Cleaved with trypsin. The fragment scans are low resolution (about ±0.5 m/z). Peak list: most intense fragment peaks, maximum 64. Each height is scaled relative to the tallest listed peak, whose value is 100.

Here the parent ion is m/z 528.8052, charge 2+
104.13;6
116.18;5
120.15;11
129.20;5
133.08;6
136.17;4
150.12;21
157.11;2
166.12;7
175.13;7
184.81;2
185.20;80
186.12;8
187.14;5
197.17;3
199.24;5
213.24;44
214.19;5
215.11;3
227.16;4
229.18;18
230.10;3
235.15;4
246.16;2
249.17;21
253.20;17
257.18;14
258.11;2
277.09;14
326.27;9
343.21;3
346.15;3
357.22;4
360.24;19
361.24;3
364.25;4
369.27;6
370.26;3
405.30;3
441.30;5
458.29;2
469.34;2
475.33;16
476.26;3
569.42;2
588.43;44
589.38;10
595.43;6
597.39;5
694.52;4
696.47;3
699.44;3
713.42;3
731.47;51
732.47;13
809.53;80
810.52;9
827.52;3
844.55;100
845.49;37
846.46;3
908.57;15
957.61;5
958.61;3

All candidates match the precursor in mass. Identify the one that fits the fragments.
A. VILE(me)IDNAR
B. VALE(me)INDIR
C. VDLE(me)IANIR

A

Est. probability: 90%
Peaks accounted for:
ion	m/z
y1-H2O	157.11
y1	175.13
a2	185.20
b2	213.24
y2-NH3 or y4-H2O++	229.18
y2	246.16
b3	326.27
y3-NH3	343.21
y3	360.24
y3 M+1	361.24
y4-NH3	458.29
b4	469.34
y4	475.33
y4 M+1	476.26
y5	588.43
y5 M+1	589.38
y6-H2O	713.42
y6	731.47
y6 M+1	732.47
y7-NH3	827.52
y7	844.55
y7 M+1	845.49
y8	957.61
y8 M+1	958.61